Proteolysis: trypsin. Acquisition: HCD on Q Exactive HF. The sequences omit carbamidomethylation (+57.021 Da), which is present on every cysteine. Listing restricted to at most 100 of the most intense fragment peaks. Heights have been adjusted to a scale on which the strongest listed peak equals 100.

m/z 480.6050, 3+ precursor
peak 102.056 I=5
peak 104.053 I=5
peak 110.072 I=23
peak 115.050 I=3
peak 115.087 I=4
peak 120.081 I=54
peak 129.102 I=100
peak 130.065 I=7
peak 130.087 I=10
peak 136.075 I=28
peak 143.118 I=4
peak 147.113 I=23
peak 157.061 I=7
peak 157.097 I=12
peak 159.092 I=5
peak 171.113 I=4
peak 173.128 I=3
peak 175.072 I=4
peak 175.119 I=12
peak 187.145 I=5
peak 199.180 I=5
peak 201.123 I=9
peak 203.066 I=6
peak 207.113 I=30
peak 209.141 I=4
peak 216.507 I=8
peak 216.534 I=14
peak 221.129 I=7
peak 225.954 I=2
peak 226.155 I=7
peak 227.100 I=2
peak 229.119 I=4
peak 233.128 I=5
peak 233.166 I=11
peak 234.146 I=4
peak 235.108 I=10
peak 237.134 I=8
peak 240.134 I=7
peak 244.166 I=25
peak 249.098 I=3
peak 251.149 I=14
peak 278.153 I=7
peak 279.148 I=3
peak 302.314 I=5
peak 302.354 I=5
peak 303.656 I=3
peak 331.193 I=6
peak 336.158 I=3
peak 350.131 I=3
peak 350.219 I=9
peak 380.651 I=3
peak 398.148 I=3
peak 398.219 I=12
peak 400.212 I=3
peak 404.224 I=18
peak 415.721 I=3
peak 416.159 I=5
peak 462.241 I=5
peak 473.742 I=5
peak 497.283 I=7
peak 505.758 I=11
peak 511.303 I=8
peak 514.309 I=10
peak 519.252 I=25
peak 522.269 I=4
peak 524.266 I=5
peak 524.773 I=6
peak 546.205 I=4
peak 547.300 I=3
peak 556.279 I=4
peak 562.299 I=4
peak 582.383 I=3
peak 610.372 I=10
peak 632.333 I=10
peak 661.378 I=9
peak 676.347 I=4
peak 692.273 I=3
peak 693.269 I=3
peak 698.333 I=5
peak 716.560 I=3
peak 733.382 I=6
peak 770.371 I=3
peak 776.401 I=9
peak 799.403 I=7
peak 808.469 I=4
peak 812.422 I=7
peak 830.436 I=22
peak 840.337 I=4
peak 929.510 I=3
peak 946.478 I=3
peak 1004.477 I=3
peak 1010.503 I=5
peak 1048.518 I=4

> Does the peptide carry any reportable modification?
No, none.

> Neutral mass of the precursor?
1438.793 Da, calculated as (m/z − 1.00728) × 3.

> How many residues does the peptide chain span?
Peptide length = 12 residues.

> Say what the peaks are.
Imm-H: 110.072
Imm-F: 120.081
y1: 175.119
a2: 233.166
internal LHV: 350.219
internal FLH: 398.219
y3: 404.224
y7++: 415.721
b4: 511.303
y4: 519.252
y9-H2O++: 524.773
b5: 610.372
y5: 632.333
y6: 733.382
b7: 808.469
y7-H2O: 812.422
y7: 830.436
y8: 929.510

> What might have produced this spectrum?
LFLHVPTIDTQR
How sure: 0.98

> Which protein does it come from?
Beta adaptin (QR46_1580, A0A132NWF1), residues 549 to 560.

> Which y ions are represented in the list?
y1, y3, y4, y5, y6, y7 and y8.